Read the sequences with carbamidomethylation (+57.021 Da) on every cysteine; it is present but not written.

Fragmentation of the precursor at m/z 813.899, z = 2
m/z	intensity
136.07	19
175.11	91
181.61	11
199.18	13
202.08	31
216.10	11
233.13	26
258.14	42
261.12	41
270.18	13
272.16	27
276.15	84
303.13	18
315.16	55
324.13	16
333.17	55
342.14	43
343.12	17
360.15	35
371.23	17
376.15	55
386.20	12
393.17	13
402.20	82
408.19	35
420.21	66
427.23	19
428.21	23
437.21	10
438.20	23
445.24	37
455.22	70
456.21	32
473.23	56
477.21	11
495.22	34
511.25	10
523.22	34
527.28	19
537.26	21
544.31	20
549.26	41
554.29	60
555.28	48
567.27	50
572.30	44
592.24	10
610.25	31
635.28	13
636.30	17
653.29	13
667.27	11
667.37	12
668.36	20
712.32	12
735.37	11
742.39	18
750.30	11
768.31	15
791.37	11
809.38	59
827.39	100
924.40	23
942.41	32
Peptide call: SNTGLVIDPYFSGTK[Formyl]
P(correct): 0.90
Molecular formula: C73H111N17O25
Backbone bonds with an ion: 12 of 14
Stretches of unproven order: S1-N2, P9-Y10
Fragment annotation: 136.07 [Y immonium]; 175.11 [y1]; 202.08 [b2]; 216.10 [internal-NT]; 233.13 [internal-PY-CO]; 258.14 [y2-H2O]; 261.12 [internal-PY]; 270.18 [internal-GLV]; 272.16 [internal-TGL]; 276.15 [y2]; 303.13 [b3]; 315.16 [y3-H2O]; 333.17 [y3]; 342.14 [b4-H2O]; 343.12 [b4-NH3]; 360.15 [b4]; 371.23 [internal-TGLV]; 376.15 [internal-DPY]; 386.20 [internal-NTGL]; 393.17 [internal-FSGT]; 402.20 [y4-H2O]; 408.19 [internal-PYF]; 420.21 [y4]; 445.24 [a5]; 455.22 [b5-H2O]; 456.21 [b5-NH3]; 473.23 [b5]; 495.22 [internal-PYFS]; 523.22 [internal-DPYF]; 544.31 [a6]; 549.26 [y5-H2O]; 554.29 [b6-H2O]; 555.28 [b6-NH3]; 567.27 [y5]; 572.30 [b6]; 653.29 [internal-PYFSGT]; 667.37 [b7-H2O]; 668.36 [b7-NH3]; 712.32 [y6-H2O]; 809.38 [y7-H2O]; 827.39 [y7]; 924.40 [y8-H2O]; 942.41 [y8]

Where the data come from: The digest was prepared with trypsin. Instrument used: Orbitrap Fusion Lumos. Fragmentation used: HCD.